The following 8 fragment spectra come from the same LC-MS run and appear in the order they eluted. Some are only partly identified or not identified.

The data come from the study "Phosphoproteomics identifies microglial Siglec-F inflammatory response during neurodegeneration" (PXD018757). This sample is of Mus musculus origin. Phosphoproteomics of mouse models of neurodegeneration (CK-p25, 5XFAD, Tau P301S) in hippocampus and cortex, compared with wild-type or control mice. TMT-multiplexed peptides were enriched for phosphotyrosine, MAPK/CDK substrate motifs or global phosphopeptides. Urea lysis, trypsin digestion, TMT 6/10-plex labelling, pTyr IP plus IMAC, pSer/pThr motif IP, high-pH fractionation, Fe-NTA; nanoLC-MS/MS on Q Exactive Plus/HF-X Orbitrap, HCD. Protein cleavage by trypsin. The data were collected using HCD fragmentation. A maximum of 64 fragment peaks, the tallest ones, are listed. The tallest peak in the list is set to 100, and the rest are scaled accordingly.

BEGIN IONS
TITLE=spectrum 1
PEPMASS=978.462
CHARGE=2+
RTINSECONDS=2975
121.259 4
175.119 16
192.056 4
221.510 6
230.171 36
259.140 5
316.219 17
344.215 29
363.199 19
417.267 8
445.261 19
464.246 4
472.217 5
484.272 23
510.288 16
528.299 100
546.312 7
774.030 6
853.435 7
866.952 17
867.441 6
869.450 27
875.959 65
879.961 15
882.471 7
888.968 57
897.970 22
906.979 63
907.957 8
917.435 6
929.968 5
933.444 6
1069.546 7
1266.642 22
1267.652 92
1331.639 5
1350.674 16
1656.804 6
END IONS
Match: [TMT6plex]-NTTPT[Phospho]GAAPPAGM[Oxidation]TSTR
Match probability: 0.60
Competing matches: [TMT6plex]-NTT[Phospho]PTGAAPPAGM[Oxidation]TSTR, probability 0.25
Fragment ions (first sequence):
m/z 175.12: y1+
m/z 230.17: tag ion
m/z 259.14: y2-NH3+
m/z 316.22: a1+
m/z 344.22: b1+
m/z 363.20: y3+
m/z 417.27: a2+
m/z 445.26: b2+
m/z 464.25: y4+
m/z 528.30: b3-H2O+
m/z 546.31: b3+
m/z 869.45: y9-CH4SO+
m/z 933.44: y9+

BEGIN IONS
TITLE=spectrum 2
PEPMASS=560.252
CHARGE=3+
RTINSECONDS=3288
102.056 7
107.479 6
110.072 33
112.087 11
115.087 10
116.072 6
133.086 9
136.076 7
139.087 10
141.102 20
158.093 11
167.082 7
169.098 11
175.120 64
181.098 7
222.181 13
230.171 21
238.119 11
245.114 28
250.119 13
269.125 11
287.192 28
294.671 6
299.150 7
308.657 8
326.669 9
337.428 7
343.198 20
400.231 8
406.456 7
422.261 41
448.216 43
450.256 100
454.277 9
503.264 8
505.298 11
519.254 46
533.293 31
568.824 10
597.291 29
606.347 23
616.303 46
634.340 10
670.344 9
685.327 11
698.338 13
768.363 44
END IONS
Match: [TMT6plex]-GYM[Oxidation]TPTS[Phospho]PAGSER
Match probability: 0.90
Competing matches: [TMT6plex]-GYM[Oxidation]TPT[Phospho]SPAGSER, probability 0.05
Fragment ions (first sequence):
m/z 102.06: imm. E
m/z 112.09: imm. R-NH3
m/z 136.08: imm. Y
m/z 141.10: int(PA-CO)
m/z 158.09: y1-NH3+
m/z 169.10: int(PA)
m/z 175.12: y1+
m/z 230.17: tag ion
m/z 287.19: b1+
m/z 308.66: y6++
m/z 422.26: a2+
m/z 448.22: y4+
m/z 450.26: b2+
m/z 519.25: y5+
m/z 533.29: b3-CH4SO+
m/z 597.29: b3+
m/z 616.30: y6+
m/z 634.34: b4-CH4SO+
m/z 670.34: a4+
m/z 685.33: y7-H3PO4+
m/z 698.34: b4+

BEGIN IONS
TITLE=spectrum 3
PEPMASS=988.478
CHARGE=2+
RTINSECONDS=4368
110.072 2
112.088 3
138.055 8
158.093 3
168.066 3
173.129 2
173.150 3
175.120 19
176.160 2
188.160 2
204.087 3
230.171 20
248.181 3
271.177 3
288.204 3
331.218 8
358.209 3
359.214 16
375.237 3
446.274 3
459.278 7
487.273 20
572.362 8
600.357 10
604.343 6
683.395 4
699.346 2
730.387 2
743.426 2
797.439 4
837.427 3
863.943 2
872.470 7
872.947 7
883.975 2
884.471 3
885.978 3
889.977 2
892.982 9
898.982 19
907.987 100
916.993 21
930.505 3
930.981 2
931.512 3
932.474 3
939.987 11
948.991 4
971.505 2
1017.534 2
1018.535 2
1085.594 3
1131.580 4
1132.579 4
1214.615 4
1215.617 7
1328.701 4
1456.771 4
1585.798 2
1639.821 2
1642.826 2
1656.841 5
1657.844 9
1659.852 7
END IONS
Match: [TMT6plex]-EQLM[Oxidation]NSSLGS[Phospho]GTASLR
Match probability: 0.70
Competing matches: [TMT6plex]-EQLM[Oxidation]NSS[Phospho]LGSGTASLR, probability 0.25; [TMT6plex]-EQLM[Oxidation]NS[Phospho]SLGSGTASLR, probability 0.05
Fragment ions (first sequence):
m/z 112.09: imm. R-NH3
m/z 158.09: y1-NH3+
m/z 175.12: y1+
m/z 230.17: tag ion
m/z 271.18: y2-NH3+
m/z 288.20: y2+
m/z 331.22: a1+
m/z 358.21: y3-NH3+
m/z 359.21: b1+
m/z 375.24: y3+
m/z 446.27: y4+
m/z 459.28: a2+
m/z 487.27: b2+
m/z 572.36: a3+
m/z 600.36: b3+
m/z 604.34: y6+
m/z 683.40: b4-CH4SO+
m/z 730.39: y8-H3PO4+
m/z 797.44: b5-CH4SO+
m/z 884.47: b6-CH4SO+
m/z 930.51: y10-H3PO4+
m/z 931.51: y10-H3PO4+ iso1
m/z 971.51: b7-CH4SO+
m/z 1017.53: y11-H3PO4+
m/z 1018.54: y11-H3PO4+ iso1
m/z 1131.58: y12-H3PO4+
m/z 1132.58: y12-H3PO4+ iso1

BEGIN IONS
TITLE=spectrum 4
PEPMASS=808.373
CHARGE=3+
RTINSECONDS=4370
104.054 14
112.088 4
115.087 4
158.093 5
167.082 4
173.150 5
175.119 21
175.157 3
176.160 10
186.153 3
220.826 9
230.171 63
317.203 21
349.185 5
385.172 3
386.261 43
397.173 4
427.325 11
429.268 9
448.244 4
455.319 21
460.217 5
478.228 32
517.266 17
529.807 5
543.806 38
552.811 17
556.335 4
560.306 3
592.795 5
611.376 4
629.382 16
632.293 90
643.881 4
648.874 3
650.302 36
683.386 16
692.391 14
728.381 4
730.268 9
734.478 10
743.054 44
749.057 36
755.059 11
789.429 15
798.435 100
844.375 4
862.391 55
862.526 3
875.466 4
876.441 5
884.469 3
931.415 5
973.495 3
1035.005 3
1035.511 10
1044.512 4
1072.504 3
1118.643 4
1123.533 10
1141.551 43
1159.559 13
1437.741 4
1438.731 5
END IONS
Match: [TMT6plex]-SMS[Phospho]DPK[TMT6plex]PLS[Phospho]PTADESSR
Match probability: 0.98
Fragment ions:
m/z 104.05: imm. M
m/z 112.09: imm. R-NH3
m/z 158.09: y1-NH3+
m/z 175.12: y1+
m/z 230.17: tag ion
m/z 317.20: b1+
m/z 349.19: y3+
m/z 385.17: int(PTAD)
m/z 427.33: int(PK[TMT6plex]-CO)
m/z 448.24: b2+
m/z 455.32: int(PK[TMT6plex])
m/z 460.22: y4-H2O+
m/z 478.23: y4+
m/z 517.27: b3-H3PO4+
m/z 543.81: b6-H3PO4++
m/z 592.80: b6++
m/z 632.29: b4-H3PO4+
m/z 648.87: b8-H3PO4++
m/z 730.27: b4+
m/z 798.44: y13-H3PO4++
m/z 844.38: y8-H2O+
m/z 862.39: y8+
m/z 931.42: y9-H3PO4+
m/z 1141.55: y11-H3PO4+

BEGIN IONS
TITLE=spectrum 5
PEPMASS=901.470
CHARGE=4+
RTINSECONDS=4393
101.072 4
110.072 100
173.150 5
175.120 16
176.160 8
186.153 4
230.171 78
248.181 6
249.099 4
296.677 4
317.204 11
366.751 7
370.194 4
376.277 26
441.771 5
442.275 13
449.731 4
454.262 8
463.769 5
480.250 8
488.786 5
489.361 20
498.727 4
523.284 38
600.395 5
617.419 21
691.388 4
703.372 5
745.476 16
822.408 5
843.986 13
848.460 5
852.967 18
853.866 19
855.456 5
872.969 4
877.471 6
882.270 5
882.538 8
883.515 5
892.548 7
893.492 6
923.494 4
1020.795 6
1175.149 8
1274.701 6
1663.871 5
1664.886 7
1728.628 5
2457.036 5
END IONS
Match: [TMT6plex]-SHS[Phospho]PTHTPTPETK[TMT6plex]PPTEDELHQQIK[TMT6plex]
Match probability: 0.70
Competing matches: [TMT6plex]-SHSPTHT[Phospho]PTPETK[TMT6plex]PPTEDELHQQIK[TMT6plex], probability 0.15
Fragment ions (first sequence):
m/z 101.07: imm. Q
m/z 110.07: imm. H
m/z 230.17: tag ion
m/z 317.20: b1+
m/z 376.28: y1+
m/z 441.77: y5++
m/z 454.26: b2+
m/z 480.25: b7-H3PO4++
m/z 489.36: y2+
m/z 523.28: b3-H3PO4+
m/z 600.40: y3-NH3+
m/z 617.42: y3+
m/z 745.48: y4+
m/z 882.54: y5+
m/z 883.52: int(PTPETK[TMT6plex])

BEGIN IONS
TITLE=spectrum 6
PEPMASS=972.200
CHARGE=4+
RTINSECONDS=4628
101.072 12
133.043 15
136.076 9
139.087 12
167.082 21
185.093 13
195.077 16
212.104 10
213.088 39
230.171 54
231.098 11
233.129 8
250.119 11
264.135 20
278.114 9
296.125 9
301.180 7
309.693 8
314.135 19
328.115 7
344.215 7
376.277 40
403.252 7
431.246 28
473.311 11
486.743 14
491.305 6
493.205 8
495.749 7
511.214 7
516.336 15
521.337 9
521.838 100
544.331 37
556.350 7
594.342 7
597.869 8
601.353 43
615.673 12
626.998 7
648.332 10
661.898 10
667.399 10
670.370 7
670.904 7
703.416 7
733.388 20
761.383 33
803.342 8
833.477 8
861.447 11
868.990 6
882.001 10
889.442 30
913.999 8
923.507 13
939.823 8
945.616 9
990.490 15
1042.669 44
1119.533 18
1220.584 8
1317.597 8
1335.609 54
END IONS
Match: [TMT6plex]-GGSLGC[Carbamidomethyl]QTETDPDTQS[Phospho]PPYM[Oxidation]GATS[Phospho]PPK[TMT6plex]DK[TMT6plex]
Match probability: 0.60
Competing matches: [TMT6plex]-GGSLGC[Carbamidomethyl]QTETDPDTQSPPY[Phospho]M[Oxidation]GATS[Phospho]PPK[TMT6plex]DK[TMT6plex], probability 0.20; [TMT6plex]-GGSLGC[Carbamidomethyl]QTETDPDT[Phospho]QSPPYM[Oxidation]GATS[Phospho]PPK[TMT6plex]DK[TMT6plex], probability 0.10
Fragment ions (first sequence):
m/z 101.07: imm. Q
m/z 133.04: imm. C(cam)
m/z 136.08: imm. Y
m/z 185.09: int(DP-CO)
m/z 213.09: int(DP)
m/z 230.17: tag ion
m/z 231.10: int(TE)
m/z 296.13: int(TDP-H2O)
m/z 314.14: int(TDP)
m/z 328.12: int(DPD)
m/z 344.22: b2+
m/z 376.28: y1+
m/z 403.25: a3+
m/z 431.25: b3+
m/z 473.31: y4++
m/z 491.31: y2+
m/z 516.34: a4+
m/z 521.84: y5++
m/z 544.33: b4+
m/z 556.35: y6-H3PO4++
m/z 601.35: b5+
m/z 648.33: y13+++
m/z 667.40: int(PPK[TMT6plex]D)
m/z 670.90: y9-H3PO4++
m/z 733.39: a6+
m/z 761.38: b6+
m/z 861.45: a7+
m/z 889.44: b7+
m/z 945.62: y4+
m/z 990.49: b8+
m/z 1042.67: y5+
m/z 1119.53: b9+
m/z 1220.58: b10+
m/z 1317.60: b11-H2O+
m/z 1335.61: b11+

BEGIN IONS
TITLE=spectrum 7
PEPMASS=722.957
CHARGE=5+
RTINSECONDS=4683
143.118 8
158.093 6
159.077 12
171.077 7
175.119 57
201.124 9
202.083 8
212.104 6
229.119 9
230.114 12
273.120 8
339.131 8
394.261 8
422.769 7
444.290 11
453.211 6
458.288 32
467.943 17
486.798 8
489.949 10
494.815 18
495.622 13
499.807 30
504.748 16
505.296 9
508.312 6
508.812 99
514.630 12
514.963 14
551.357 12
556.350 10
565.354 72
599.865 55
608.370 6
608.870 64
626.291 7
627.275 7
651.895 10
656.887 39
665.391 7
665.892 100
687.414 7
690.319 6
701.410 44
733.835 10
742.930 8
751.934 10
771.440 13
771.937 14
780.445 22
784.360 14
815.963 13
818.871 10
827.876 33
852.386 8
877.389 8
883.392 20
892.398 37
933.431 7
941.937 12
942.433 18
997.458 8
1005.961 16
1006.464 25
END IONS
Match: [TMT6plex]-K[TMT6plex]AEGATLSNATGAVESTSQAGDRGS[Phospho]VSSYDR
Match probability: 0.85
Competing matches: [TMT6plex]-K[TMT6plex]AEGATLSNATGAVESTSQAGDRGSVS[Phospho]SYDR, probability 0.05; [TMT6plex]-K[TMT6plex]AEGATLSNATGAVESTSQAGDRGSVSS[Phospho]YDR, probability 0.05
Fragment ions (first sequence):
m/z 158.09: y1-NH3+
m/z 159.08: int(TG)
m/z 175.12: y1+
m/z 201.12: int(LS)
m/z 202.08: int(SN)
m/z 212.10: int(GAT-H2O)
m/z 229.12: int(VE)
m/z 230.11: int(GAT)
m/z 273.12: y2-NH3+
m/z 394.26: b3++
m/z 422.77: b4++
m/z 453.21: y3+
m/z 458.29: b5++
m/z 499.81: b6-H2O++
m/z 504.75: y9-H3PO4++
m/z 508.81: b6++
m/z 556.35: b7-H2O++
m/z 565.35: b7++
m/z 599.87: b8-H2O++
m/z 608.87: b8++
m/z 626.29: y12-H3PO4++
m/z 627.28: y5+
m/z 656.89: b9-H2O++
m/z 665.89: b9++
m/z 690.32: y13-H3PO4++
m/z 701.41: b10++
m/z 733.84: y14-H3PO4++
m/z 742.93: b11-H2O++
m/z 751.93: b11++
m/z 771.44: b12-H2O++
m/z 771.94: b12-NH3++
m/z 780.45: b12++
m/z 784.36: y15-H3PO4++
m/z 815.96: b13++
m/z 827.88: y16-H3PO4++
m/z 852.39: y8-H3PO4+
m/z 892.40: y17-H3PO4++
m/z 941.94: y18-H3PO4++
m/z 942.43: y18-H3PO4++ iso1
m/z 1005.96: y20-H3PO4++
m/z 1006.46: y20-H3PO4++ iso1

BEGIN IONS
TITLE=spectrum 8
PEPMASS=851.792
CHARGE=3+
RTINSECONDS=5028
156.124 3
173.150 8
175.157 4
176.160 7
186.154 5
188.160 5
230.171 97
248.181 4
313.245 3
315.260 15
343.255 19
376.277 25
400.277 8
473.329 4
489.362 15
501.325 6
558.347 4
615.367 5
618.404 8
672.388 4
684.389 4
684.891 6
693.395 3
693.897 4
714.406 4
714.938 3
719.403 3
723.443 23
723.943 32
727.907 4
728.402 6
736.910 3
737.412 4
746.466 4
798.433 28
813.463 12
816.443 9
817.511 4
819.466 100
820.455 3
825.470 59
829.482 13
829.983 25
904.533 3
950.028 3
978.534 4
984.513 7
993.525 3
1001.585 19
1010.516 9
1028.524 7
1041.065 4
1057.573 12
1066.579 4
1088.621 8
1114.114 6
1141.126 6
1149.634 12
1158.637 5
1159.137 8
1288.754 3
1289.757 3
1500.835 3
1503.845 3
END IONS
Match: [TMT6plex]-LGTGGGGS[Phospho]PDK[TMT6plex]SPSAQELK[TMT6plex]
Match probability: 0.99
Fragment ions:
m/z 230.17: tag ion
m/z 315.26: a1+
m/z 343.26: b1+
m/z 376.28: y1+
m/z 400.28: b2+
m/z 473.33: a3+
m/z 489.36: y2+
m/z 501.33: b3+
m/z 558.35: b4+
m/z 615.37: b5+
m/z 618.40: y3+
m/z 672.39: b6+
m/z 684.39: b11-H3PO4++
m/z 684.89: b11-H3PO4++ iso1
m/z 723.44: y9++
m/z 723.94: y9++ iso1
m/z 727.91: b12-H3PO4++
m/z 746.47: y4+
m/z 798.43: b8-H3PO4+
m/z 829.48: y11++
m/z 829.98: y11++ iso1
m/z 904.53: y6+
m/z 1001.59: y7+
m/z 1010.52: b10-H3PO4+
m/z 1088.62: y8+